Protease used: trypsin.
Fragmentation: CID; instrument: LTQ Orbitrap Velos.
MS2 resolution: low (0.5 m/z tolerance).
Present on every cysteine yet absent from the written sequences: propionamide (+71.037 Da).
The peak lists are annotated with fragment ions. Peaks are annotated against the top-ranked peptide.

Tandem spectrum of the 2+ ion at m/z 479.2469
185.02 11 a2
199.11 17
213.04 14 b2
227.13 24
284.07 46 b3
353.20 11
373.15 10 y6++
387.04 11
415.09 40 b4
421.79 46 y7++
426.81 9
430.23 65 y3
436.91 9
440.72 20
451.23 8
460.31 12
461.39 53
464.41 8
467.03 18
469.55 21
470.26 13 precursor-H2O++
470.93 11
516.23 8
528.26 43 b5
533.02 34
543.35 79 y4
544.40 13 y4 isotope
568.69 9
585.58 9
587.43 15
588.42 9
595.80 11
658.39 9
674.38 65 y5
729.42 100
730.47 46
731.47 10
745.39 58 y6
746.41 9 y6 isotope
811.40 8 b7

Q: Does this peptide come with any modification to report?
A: None to report.

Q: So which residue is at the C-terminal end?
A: Lysine [K].

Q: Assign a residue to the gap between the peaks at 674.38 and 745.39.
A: The two peaks differ by 71.01; this matches alanine (A), residue mass 71.04.

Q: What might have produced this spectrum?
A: DPAMIPWK
Estimated confidence: confident

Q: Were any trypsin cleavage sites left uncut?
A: Missed cleavages: none.

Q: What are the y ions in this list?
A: y3, y4, y5, y6 and y7.

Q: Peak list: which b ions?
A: b2, b3, b4, b5 and b7.